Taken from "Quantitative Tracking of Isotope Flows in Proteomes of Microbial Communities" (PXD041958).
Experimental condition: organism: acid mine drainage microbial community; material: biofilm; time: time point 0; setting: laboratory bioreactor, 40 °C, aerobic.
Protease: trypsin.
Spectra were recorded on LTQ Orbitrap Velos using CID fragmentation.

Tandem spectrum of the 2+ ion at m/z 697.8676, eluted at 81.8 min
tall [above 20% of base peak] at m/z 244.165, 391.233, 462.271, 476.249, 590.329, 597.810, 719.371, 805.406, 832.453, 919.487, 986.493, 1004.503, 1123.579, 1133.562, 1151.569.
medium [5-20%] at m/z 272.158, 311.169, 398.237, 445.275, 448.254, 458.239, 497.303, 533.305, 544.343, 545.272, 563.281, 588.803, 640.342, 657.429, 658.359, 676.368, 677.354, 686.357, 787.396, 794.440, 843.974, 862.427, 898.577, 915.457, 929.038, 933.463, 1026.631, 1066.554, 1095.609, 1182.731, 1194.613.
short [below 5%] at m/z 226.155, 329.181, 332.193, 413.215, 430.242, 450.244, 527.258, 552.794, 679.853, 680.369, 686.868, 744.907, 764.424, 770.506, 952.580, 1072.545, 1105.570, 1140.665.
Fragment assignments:
- y2 +PK, 244.165
- y3 +F, 391.233
- y4 +A, 462.271
- y5 +A, 533.305
- y6 +G, 590.329
- y7 +E, 719.371
- y8 +L, 832.453
- y9 +S, 919.487
- y10 +F, 1066.554
- y11 +G, 1123.579
- y12 +A, 1194.613
- y12^2+, 597.810
- b3 +SLA, 272.158
- b4 +G, 329.181
- b5 +F, 476.249
- b6 +S, 563.281
- b7 +L, 676.368
- b8 +E, 805.406
- b9 +G, 862.427
- b10 +A, 933.463
- b11 +A, 1004.503
- b12 +F, 1151.569
- y2-H2O, 226.155
- y11-H2O, 1105.570
- y12-H2O^2+, 588.803
- b4-H2O, 311.169
- b5-H2O, 458.239
- b6-H2O, 545.272
- b7-H2O, 658.359
- b8-H2O, 787.396
- b10-H2O, 915.457
- b11-H2O, 986.493
- b12-H2O, 1133.562
- a5, 448.254
ID: SLAGFSLEGAAFPK (0.99)
Elemental formula: C65H99N15O19
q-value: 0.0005
Precursor neutral mass: 1393.721 Da